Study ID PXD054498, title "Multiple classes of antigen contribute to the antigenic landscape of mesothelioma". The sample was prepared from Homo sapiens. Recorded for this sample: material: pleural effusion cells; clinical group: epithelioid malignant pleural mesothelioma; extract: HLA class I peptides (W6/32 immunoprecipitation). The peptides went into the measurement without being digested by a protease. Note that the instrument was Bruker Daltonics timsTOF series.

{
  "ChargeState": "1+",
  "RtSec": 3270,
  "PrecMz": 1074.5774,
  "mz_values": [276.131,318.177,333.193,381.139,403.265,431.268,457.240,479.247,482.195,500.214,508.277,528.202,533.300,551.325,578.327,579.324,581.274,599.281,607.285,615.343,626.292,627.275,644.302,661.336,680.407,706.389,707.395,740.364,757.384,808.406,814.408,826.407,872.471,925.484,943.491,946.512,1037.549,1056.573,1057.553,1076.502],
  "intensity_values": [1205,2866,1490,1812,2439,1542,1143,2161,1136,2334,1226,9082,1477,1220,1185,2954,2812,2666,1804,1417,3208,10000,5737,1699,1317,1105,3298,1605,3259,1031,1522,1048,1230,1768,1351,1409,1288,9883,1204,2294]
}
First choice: LFGPSLAQEL (90%)
Mods: none | Calculated mass: 1073.5757 Da | Bonds covered: 4 of 9 | Protein: Adenine phosphoribosyltransferase (APRT, P07741) | Protein positions: 70-79 | Protein's organism: Homo sapiens | Neutral mass: 1073.570 Da | Order not shown by the fragments: L1-F2, P4-L6, A7-E9
Assigned peaks:
- 318.177: b3
- 615.343: b6
- 740.364: y7-NH3
- 757.384: y7
- 814.408: y8
- 925.484: b9-H2O
- 943.491: b9
- 1056.573: parent-H2O
- 1057.553: parent-NH3